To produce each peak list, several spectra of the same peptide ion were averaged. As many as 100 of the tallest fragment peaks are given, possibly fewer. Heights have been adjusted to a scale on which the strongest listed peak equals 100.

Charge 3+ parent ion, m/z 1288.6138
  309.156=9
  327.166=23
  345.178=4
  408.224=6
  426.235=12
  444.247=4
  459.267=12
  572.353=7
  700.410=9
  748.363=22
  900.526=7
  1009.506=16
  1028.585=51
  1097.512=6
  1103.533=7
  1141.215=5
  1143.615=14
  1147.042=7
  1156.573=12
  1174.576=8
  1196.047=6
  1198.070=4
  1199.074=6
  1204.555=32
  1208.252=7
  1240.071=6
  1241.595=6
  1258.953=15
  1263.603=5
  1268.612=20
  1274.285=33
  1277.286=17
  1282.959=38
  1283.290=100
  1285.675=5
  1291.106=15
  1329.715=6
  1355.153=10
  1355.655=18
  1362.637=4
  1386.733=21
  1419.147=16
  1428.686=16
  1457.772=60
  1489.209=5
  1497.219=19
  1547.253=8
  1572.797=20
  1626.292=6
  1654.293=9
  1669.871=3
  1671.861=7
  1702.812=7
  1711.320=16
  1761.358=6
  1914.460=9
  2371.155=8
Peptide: PT[Phospho]TVN[Deamidated]GGTVHFKGEVVN[Deamidated]AAC[Carbamidomethyl]AVDAGSVDQTVQLGQVR
Probability: 35%
Close rivals: PTT[Phospho]VN[Deamidated]GGTVHFKGEVVN[Deamidated]AAC[Carbamidomethyl]AVDAGSVDQTVQLGQVR - 35%; PTTVN[Deamidated]GGT[Phospho]VHFKGEVVN[Deamidated]AAC[Carbamidomethyl]AVDAGSVDQTVQLGQVR - 15%
These differ only in where the modification sits.
Fragment matches (first sequence):
459.27 y4
572.35 y5
700.41 y6
900.53 y8
1028.59 y9
1143.62 y10
1329.72 y12
1386.73 y13
1457.77 y14
1572.80 y15
1671.86 y16
1654.29 b33-H3PO4++

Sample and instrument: Sample species: Escherichia coli. How were the ions fragmented? By HCD.